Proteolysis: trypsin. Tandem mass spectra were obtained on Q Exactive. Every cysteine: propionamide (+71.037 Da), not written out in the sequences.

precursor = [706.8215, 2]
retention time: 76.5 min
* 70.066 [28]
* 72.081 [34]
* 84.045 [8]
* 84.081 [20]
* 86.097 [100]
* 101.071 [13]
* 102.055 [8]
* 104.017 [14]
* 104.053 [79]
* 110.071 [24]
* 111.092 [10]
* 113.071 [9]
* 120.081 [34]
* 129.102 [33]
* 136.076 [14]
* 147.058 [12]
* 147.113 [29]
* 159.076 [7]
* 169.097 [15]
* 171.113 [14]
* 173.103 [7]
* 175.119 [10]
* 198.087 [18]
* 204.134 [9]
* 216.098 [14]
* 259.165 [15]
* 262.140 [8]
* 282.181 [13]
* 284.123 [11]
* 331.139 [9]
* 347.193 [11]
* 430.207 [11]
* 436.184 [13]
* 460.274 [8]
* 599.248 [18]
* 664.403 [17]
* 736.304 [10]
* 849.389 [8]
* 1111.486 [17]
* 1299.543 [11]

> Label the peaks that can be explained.
147.113 y1 | 262.140 y2 | 436.184 y3 | 599.248 y4 | 736.304 y5 | 849.389 y6 | 1111.486 y8 | 1299.543 y10 | 171.113 b2 | 129.102 y1-18 | 84.081 immonium K-17 | 86.097 immonium L/I | 104.053 immonium M | 110.071 immonium H | 120.081 immonium F | 136.076 immonium Y

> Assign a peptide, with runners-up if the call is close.
LGMFDLHYCDK
Certainty: very high
Next best: none in contention

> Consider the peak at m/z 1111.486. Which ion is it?
The ion observed at m/z 1111.486 is y8. It represents the last 8 residues (FDLHYCDK), charge 1+.

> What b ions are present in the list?
b2.

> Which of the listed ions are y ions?
y1, y2, y3, y4, y5, y6, y8 and y10.